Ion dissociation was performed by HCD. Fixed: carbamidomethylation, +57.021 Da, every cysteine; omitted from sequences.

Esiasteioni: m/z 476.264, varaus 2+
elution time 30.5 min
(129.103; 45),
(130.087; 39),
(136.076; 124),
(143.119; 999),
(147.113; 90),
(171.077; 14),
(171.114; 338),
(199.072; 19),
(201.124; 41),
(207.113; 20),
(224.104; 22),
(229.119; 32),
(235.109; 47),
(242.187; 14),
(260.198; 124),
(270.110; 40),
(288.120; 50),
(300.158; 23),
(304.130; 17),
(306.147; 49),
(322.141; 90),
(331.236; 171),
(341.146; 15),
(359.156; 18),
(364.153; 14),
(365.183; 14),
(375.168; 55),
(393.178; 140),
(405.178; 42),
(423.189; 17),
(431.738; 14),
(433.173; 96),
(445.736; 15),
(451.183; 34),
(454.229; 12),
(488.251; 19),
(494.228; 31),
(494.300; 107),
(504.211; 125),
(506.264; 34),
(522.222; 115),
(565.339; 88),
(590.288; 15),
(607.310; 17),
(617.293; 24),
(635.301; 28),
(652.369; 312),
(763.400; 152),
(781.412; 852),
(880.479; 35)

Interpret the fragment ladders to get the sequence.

Precursor neutral mass is 950.513 Da (m/z 476.264, charge state 2+).

y series, read from the C-terminus, starting from water plus a proton (19.018):
y1 147.113: +128.095 = K
y2 260.198: +113.085 = L/I
y3 331.236: +71.038 = A
y4 494.300: +163.064 = Y
y5 565.339: +71.039 = A
y6 652.369: +87.030 = S
y7 781.412: +129.043 = E
y8 880.479: +99.067 = V
From the final y ion to the full peptide (MH+): 71.04 = A

b series, N-terminal end first, starting from the mass of a proton (1.007):
b2 171.114: +170.107 = a gap, perhaps A + V, or G + L/I
b3 300.158: +129.044 = E

The peptide AVESAYAIK is the match, with a theoretical mass of 950.507 Da. The mass differences alone cannot distinguish L from I.

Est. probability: 0.99
Assigned peaks:
mz,ion
129.103,y1-18
130.087,y1-17
136.076,immonium Y
143.119,a2
147.113,y1
171.114,b2
201.124,int(VE-28)
207.113,int(AY-28)
229.119,int(VE)
235.109,int(AY)
242.187,y2-18
260.198,y2
270.110,int(ESA-18)
288.120,int(ESA)
300.158,b3
304.130,int(SAY-18)
306.147,int(AYA)
322.141,int(SAY)
331.236,y3
393.178,int(SAYA)
431.738,y8-18^2
451.183,int(ESAY)
494.300,y4
565.339,y5
652.369,y6
763.400,y7-18
781.412,y7
880.479,y8